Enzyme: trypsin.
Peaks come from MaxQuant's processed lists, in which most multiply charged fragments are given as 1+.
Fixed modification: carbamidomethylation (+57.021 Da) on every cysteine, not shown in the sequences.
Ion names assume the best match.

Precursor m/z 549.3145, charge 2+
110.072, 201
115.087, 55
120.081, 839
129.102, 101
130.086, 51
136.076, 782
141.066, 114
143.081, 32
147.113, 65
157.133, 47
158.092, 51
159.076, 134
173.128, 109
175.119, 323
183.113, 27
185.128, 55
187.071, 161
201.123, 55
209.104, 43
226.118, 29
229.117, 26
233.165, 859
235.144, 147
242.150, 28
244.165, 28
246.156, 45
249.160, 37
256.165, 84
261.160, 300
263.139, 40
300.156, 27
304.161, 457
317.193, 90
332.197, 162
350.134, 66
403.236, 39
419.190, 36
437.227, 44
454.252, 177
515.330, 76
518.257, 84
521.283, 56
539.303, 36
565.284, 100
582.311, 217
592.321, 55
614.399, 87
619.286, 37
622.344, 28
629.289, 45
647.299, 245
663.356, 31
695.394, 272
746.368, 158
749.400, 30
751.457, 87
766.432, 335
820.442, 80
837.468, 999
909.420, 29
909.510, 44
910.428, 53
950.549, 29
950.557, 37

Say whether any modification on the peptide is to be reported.
The answer is no.

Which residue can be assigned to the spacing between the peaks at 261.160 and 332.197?
The difference is 71.037, which corresponds to alanine (A), residue mass 71.037.

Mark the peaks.
175.119 (y1 +R), 246.156 (y2 +A), 317.193 (y3 +A), 454.252 (y4 +H), 582.311 (y5 +Q), 695.394 (y6 +L), 766.432 (y7 +A), 837.468 (y8 +A), 950.557 (y9 +I), 261.160 (b2 +FI), 332.197 (b3 +A), 403.236 (b4 +A), 158.092 (y1-NH3), 437.227 (y4-NH3), 565.284 (y5-NH3), 749.400 (y7-NH3), 820.442 (y8-NH3), 233.165 (a2), 115.087 (int AA-CO), 143.081 (int AA), 157.133 (int IA-CO), 185.128 (int IA), 209.104 (int HA), 242.150 (int LQ), 256.165 (int IAA), 110.072 (immonium H), 120.081 (immonium F)

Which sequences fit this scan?
FIAALQHAAR (prob. 99%)

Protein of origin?
Prolyl endopeptidase (LOC118272280, A0A9R0EM49, Spodoptera frugiperda), residues 709 to 718 (other genes whose proteins hold it: 2).

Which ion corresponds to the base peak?
m/z 837.468 is y8: the last 8 residues (AALQHAAR), charge 1+.

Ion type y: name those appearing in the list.
y1, y2, y3, y4, y5, y6, y7, y8 and y9.